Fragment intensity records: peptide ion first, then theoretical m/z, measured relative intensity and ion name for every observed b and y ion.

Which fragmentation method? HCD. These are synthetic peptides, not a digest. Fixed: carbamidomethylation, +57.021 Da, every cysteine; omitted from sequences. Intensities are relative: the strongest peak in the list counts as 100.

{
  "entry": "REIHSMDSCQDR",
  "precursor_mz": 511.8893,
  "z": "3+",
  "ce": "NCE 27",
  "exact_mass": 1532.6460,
  "msms": {"175.119": [29, "y1+"], "268.651": [70, "b4++"], "286.151": [8, "b2+"], "289.621": [5, "y4++"], "290.146": [4, "y2+"], "312.167": [91, "b5++"], "377.687": [17, "b6++"], "399.235": [22, "b3+"], "418.204": [10, "y3+"], "435.200": [58, "b7++"], "456.171": [6, "y7++"], "478.716": [11, "b8++"], "499.687": [13, "y8++"], "536.294": [46, "b4+"], "558.732": [4, "b9++"], "568.216": [8, "y9++"], "578.235": [16, "y4+"], "623.326": [12, "b5+"], "624.758": [7, "y10++"], "665.267": [62, "y5+"], "680.274": [23, "b11++"], "780.294": [100, "y6+"], "869.393": [5, "b7+"], "911.335": [35, "y7+"], "998.367": [38, "y8+"]}
}

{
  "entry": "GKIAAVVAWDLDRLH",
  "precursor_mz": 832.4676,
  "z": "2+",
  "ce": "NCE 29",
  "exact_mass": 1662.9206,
  "msms": {"156.077": [66, "y1+"], "186.124": [32, "b2+"], "269.161": [8, "y2+"], "299.208": [19, "b3+"], "370.245": [22, "b4+"], "425.262": [20, "y3+"], "441.282": [26, "b5+"], "540.350": [40, "b6+"], "639.419": [28, "b7+"], "653.373": [21, "y5+"], "683.367": [10, "y12++"], "698.391": [5, "b13++"], "710.456": [15, "b8+"], "739.909": [15, "y13++"], "768.400": [22, "y6+"], "954.479": [52, "y7+"], "1025.516": [89, "y8+"], "1124.585": [100, "y9+"], "1223.653": [48, "y10+"], "1294.690": [49, "y11+"], "1365.727": [43, "y12+"], "1395.774": [7, "b13+"], "1478.811": [10, "y13+"], "1508.858": [8, "b14+"]}
}

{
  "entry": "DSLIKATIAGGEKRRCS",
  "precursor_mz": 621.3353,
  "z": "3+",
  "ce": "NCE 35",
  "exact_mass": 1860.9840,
  "msms": {"106.050": [4, "y1+"], "203.066": [18, "b2+"], "266.081": [1, "y2+"], "316.150": [27, "b3+"], "353.693": [12, "y5++"], "422.182": [2, "y3+"], "429.234": [4, "b4+"], "446.725": [1, "y7++"], "475.235": [3, "y8++"], "510.754": [8, "y9++"], "567.296": [8, "y10++"], "617.820": [32, "y11++"], "653.338": [92, "y12++"], "706.378": [2, "y5+"], "717.386": [100, "y13++"], "729.414": [1, "b7+"], "773.928": [35, "y14++"], "830.470": [5, "y15++"], "949.463": [1, "y8+"], "1020.500": [1, "y9+"]}
}

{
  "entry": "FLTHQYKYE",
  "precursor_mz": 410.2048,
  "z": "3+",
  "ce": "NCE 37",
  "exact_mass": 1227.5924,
  "msms": {"148.060": [91, "y1+"], "261.160": [7, "b2+"], "311.124": [100, "y2+"], "434.203": [53, "y6++"], "439.219": [50, "y3+"], "484.727": [10, "y7++"], "602.282": [18, "y4+"], "730.341": [15, "y5+"], "867.400": [7, "y6+"], "968.447": [3, "y7+"]}
}

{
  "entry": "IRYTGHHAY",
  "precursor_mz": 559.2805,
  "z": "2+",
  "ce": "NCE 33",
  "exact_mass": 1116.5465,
  "msms": {"253.118": [4, "y2+"], "270.192": [2, "b2+"], "364.696": [3, "b6++"], "390.177": [19, "y3+"], "433.225": [46, "b7++"], "468.744": [26, "b8++"], "591.325": [5, "b5+"], "728.384": [100, "b6+"], "848.369": [2, "y7+"], "865.443": [5, "b7+"]}
}

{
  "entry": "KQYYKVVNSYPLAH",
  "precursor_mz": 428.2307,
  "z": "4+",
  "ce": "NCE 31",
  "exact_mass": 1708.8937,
  "msms": {"156.077": [100, "y1+"], "219.129": [22, "y4++"], "227.114": [40, "y2+"], "257.161": [3, "b2+"], "340.198": [12, "y3+"], "356.195": [1, "b5++"], "370.870": [2, "b9+++"], "405.729": [3, "b6++"], "420.224": [6, "b3+"], "437.251": [76, "y4+"], "455.263": [5, "b7++"], "512.285": [4, "b8++"], "555.801": [8, "b9++"], "583.287": [9, "b4+"], "600.314": [3, "y5+"], "711.382": [3, "b5+"], "810.451": [3, "b6+"]}
}

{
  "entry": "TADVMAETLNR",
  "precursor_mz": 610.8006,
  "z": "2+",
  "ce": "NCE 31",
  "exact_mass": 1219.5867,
  "msms": {"173.092": [33, "b2+"], "175.119": [6, "y1+"], "288.119": [100, "b3+"], "289.162": [7, "y2+"], "387.187": [21, "b4+"], "402.246": [6, "y3+"], "417.711": [3, "y7++"], "467.245": [1, "y8++"], "503.294": [20, "y4+"], "518.228": [5, "b5+"], "589.265": [2, "b6+"], "632.336": [29, "y5+"], "703.373": [75, "y6+"], "718.308": [1, "b7+"], "834.414": [97, "y7+"], "933.482": [20, "y8+"], "1048.509": [39, "y9+"], "1119.546": [2, "y10+"]}
}

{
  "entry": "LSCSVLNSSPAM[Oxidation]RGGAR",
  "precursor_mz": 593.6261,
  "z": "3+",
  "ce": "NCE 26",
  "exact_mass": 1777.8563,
  "msms": {"175.119": [1, "y1+"], "201.123": [14, "b2+"], "360.199": [1, "y4+"], "361.154": [3, "b3+"], "416.216": [6, "y8++"], "448.186": [4, "b4+"], "459.732": [8, "y9++"], "503.248": [17, "y10++"], "547.254": [5, "b5+"], "560.270": [50, "y11++"], "616.812": [100, "y12++"], "660.339": [1, "b6+"], "666.346": [33, "y13++"], "709.862": [72, "y14++"], "774.381": [1, "b7+"], "789.877": [68, "y15++"], "831.425": [1, "y8+"], "833.393": [52, "y16++"]}
}

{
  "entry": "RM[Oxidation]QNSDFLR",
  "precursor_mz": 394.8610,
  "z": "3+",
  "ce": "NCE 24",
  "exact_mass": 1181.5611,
  "msms": {"144.605": [1, "y2++"], "175.119": [26, "y1+"], "216.605": [4, "b3++"], "218.139": [11, "y3++"], "273.626": [8, "b4++"], "275.653": [1, "y4++"], "288.203": [44, "y2+"], "304.144": [24, "b2+"], "317.142": [19, "b5++"], "319.169": [2, "y5++"], "432.202": [26, "b3+"], "435.271": [100, "y3+"], "546.245": [31, "b4+"], "550.298": [74, "y4+"], "633.277": [4, "b5+"], "637.330": [34, "y5+"], "748.304": [5, "b6+"], "751.373": [5, "y6+"]}
}

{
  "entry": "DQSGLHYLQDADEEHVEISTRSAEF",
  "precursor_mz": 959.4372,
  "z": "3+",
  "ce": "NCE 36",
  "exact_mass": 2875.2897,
  "msms": {"166.086": [4, "y1+"], "244.093": [31, "b2+"], "388.146": [6, "b4+"], "609.299": [6, "y5+"], "638.289": [29, "b6+"], "710.347": [12, "y6+"], "767.363": [4, "y13++"], "797.379": [41, "y7+"], "801.339": [24, "b14++"], "801.353": [24, "b7+"], "910.463": [44, "y8+"], "914.437": [20, "b8+"], "1038.479": [7, "y18++"], "1039.505": [100, "y9+"], "1042.495": [10, "b9+"], "1138.574": [56, "y10+"], "1157.522": [11, "b10+"], "1188.541": [6, "y20++"], "1228.559": [5, "b11+"], "1275.633": [25, "y11+"], "1343.586": [8, "b12+"], "1404.675": [7, "y12+"], "1472.629": [9, "b13+"], "1533.718": [8, "y13+"], "1601.671": [13, "b14+"]}
}

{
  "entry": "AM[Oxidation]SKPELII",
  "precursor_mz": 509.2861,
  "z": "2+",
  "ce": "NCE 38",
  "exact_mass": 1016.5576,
  "msms": {"132.102": [100, "y1+"], "219.080": [43, "b2+"], "245.186": [39, "y2+"], "306.112": [21, "b3+"], "434.207": [12, "b4+"], "584.365": [11, "y5+"], "660.302": [44, "b6+"], "773.386": [91, "b7+"], "886.470": [7, "b8+"]}
}

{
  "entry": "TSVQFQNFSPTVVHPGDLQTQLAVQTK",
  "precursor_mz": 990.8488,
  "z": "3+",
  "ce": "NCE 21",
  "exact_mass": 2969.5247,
  "msms": {"147.113": [4, "y1+"], "288.155": [9, "b3+"], "416.214": [25, "b4+"], "563.282": [26, "b5+"], "691.341": [17, "b6+"], "699.883": [12, "y13++"], "768.412": [12, "y14++"], "805.384": [8, "b7+"], "817.947": [10, "y15++"], "867.481": [11, "y16++"], "952.452": [18, "b8+"], "966.531": [65, "y18++"], "1010.047": [96, "y19++"], "1039.484": [11, "b9+"], "1083.581": [65, "y20++"], "1140.603": [74, "y21++"], "1204.632": [69, "y22++"], "1278.166": [100, "y23++"], "1398.759": [11, "y13+"]}
}